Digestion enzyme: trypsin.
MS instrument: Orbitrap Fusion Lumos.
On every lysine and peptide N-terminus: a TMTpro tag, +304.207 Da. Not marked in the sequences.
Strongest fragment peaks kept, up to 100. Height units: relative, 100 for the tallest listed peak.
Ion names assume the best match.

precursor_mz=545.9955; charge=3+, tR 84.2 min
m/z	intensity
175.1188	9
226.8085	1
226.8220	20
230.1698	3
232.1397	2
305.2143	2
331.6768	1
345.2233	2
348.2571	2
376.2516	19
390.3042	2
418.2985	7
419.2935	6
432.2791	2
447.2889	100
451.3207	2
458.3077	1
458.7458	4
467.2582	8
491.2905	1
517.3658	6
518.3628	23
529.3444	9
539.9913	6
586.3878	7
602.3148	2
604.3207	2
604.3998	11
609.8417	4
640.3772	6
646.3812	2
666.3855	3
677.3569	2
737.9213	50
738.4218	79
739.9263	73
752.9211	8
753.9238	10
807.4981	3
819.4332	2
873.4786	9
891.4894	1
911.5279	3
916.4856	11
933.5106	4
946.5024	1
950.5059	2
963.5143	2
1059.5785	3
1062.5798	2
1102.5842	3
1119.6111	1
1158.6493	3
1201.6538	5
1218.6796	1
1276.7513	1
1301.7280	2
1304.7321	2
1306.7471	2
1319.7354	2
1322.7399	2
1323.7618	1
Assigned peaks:
175.1188  y1+
232.1397  y2+
345.2233  y3+
458.3077  y4+
529.3444  y5+
933.5106  y9+
467.2582  y9++
1119.6111  y11+
1218.6796  y12+
609.8417  y12++
418.2985  b1+
517.3658  b2+
604.3998  b3+
819.4332  y8-NH3+
916.4856  y9-NH3+
458.7458  y9-NH3++
1102.5842  y11-NH3+
1201.6538  y12-NH3+
586.3878  b3-H2O+
390.3042  a1+
539.9913  prec-H2O+++
305.2143  tag ion
Proposed sequence: IVSVPVGEALLGR + a sodium ion in place of a proton (+21.982 Da) (site open)
How sure: 0.90
Taxon: Bdellovibrio bacteriovorus